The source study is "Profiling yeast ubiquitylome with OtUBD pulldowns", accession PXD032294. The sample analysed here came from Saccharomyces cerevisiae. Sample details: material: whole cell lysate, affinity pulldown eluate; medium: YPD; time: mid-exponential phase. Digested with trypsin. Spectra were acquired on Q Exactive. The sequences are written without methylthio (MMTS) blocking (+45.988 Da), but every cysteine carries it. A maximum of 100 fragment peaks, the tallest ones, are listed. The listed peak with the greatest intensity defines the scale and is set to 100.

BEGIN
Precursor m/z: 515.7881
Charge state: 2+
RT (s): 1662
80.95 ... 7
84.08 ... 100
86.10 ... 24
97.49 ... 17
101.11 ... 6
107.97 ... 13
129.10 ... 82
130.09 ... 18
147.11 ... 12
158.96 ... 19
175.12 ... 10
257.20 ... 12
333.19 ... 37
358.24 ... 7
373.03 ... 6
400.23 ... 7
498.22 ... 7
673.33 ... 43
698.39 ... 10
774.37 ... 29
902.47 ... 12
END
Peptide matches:
- KKTPAGDWK (prob. 0.99)
Calculated monoisotopic mass: 1029.5607 Da
Intensity explained: 77%
Cleavages seen: 5 of 8
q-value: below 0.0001
Protein: Fatty acid synthase subunit alpha (FAS2, P19097)
Species: Saccharomyces cerevisiae
Assignments: immonium K-NH3 at 84.08, a1 at 101.11, y1-H2O at 129.10, y1-NH3 at 130.09, y1 at 147.11, b2 at 257.20, y2 at 333.19, b3 at 358.24, y6 at 673.33, b7 at 698.39, y7 at 774.37, y8 at 902.47